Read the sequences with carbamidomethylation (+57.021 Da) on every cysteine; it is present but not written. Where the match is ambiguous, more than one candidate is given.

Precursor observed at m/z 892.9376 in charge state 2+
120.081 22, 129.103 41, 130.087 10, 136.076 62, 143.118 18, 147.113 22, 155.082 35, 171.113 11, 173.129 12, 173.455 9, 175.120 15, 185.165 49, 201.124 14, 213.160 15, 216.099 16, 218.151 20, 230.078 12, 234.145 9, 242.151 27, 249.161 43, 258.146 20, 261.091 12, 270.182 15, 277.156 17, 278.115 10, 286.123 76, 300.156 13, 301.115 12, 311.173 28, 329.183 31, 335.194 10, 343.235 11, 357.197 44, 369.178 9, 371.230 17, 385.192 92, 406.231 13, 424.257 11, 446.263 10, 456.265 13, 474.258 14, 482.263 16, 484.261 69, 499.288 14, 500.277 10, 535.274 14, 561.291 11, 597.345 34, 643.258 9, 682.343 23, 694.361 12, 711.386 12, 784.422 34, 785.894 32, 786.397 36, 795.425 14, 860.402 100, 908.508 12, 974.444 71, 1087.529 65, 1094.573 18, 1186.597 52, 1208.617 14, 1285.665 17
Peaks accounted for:
136.076 → Imm-Y
249.161 → a2
129.103 → y1-H2O
682.343 → y6
147.113 → y1
120.081 → Imm-F
1094.573 → y10
277.156 → b2
1208.617 → y11
535.274 → y5
795.425 → y7
406.231 → y4
908.508 → y8
130.087 → y1-NH3
335.194 → y3
234.145 → y2
ID: LYNDANGELLFEATSK [99%]
Mods: none; Elemental formula: C79H121N19O28; Precursor error: -1.2 ppm; Matched intensity: 21%; Bond coverage: 11 of 15
Further peaks fit a co-eluting peptide: VIPGMVVINPSDDVEAK/2 at m/z 891.97, with b2 213.160, y2 218.151, y4 446.263, y5 561.291, b6 597.345, y8 860.402, y9 974.444, y10 1087.529, y11 1186.597, y12 1285.665

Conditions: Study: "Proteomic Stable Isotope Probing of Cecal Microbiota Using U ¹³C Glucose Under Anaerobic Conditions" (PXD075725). Conditions of this sample: organism: mouse cecal microbiota; treatment: 100% U-13C glucose labelling; medium: deoxygenated M9 medium with 0.3 g/L sodium thioglycolate; setting: anaerobic incubation. Digestion: trypsin. The mass spectrometer used was Orbitrap Fusion Lumos, with HCD as the fragmentation method.